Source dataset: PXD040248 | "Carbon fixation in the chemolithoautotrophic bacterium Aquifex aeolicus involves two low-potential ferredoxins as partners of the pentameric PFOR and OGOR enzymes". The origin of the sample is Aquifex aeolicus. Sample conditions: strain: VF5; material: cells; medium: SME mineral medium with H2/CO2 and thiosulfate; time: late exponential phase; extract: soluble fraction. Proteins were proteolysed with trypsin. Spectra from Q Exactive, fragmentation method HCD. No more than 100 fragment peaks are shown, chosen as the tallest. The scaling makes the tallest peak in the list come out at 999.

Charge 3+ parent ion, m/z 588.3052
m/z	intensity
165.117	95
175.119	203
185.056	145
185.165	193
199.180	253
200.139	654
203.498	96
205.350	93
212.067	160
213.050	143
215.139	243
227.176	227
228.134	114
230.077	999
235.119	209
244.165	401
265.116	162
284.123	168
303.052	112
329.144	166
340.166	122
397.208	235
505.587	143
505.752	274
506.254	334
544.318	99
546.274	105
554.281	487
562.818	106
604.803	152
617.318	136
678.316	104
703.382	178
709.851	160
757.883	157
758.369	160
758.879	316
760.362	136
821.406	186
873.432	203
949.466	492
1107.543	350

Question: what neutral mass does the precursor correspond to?
1761.894 Da, calculated as (m/z − 1.00728) × 3.

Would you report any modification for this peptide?
None to report.

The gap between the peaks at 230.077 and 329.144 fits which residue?
Observed difference: 99.067. Matching residue: valine (V). Residue mass: 99.068.

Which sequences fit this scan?
DNVIITPHIAYYTDK (confidence 99%)

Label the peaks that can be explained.
212.067,b(2)-18
213.050,b(2)-17
230.077,b(2)
329.144,b(3)
505.752,y(8)^2
506.254,y(8)^2 13C
554.281,y(9)^2
604.803,y(10)^2
760.362,y(6)
873.432,y(7)
1107.543,y(9)

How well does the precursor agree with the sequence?
The m/z should be 588.3052 in theory, so the error is 0.0 ppm.

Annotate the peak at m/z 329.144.
m/z 329.144, ion b(3), the first 3 residues (DNV), charge 1+.

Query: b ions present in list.
b2 and b3.

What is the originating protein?
D-lactate dehydrogenase (ldhA, O66939), residues 287 to 301.